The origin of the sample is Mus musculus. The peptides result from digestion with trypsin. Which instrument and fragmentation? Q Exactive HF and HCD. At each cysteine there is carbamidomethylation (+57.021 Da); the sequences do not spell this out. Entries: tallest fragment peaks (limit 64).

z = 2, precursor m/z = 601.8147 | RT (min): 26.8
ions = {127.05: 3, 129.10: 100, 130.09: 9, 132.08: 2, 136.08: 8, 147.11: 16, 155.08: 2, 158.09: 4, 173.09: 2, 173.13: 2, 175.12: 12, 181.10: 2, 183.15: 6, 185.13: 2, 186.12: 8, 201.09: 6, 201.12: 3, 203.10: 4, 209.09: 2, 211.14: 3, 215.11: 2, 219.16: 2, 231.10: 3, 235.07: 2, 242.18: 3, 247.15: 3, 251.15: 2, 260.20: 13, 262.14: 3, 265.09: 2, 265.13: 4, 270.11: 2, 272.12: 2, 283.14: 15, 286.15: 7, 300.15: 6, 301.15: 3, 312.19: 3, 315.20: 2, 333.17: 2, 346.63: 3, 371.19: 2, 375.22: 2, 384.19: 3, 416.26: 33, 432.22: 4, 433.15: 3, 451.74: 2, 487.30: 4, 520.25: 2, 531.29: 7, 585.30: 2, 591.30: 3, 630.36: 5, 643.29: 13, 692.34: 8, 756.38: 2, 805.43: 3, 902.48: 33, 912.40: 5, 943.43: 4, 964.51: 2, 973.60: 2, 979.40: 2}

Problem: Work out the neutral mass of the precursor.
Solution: That works out to 1201.615 Da: (m/z − 1.00728) × 2.

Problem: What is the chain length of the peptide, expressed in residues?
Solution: Residues: 11.

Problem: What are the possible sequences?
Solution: N[+0.9840]GKPITSEDIK
P(correct): 98%

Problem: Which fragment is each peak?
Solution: y1-H2O+ 129.10; y8+ 902.48; y1+ 147.11; b3-H2O+ 283.14; y2+ 260.20; int. PITSED 643.29; y1-NH3+ 130.09; y6+ 692.34; b9+ 943.43; b3+ 301.15; y2-H2O+ 242.18; int. TSED 433.15; y5+ 591.30; y7+ 805.43; int. PIT 312.19; y8++ 451.74; b10-NH3++ 520.25; y3+ 375.22

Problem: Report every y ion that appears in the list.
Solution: y1, y2, y3, y5, y6, y7 and y8.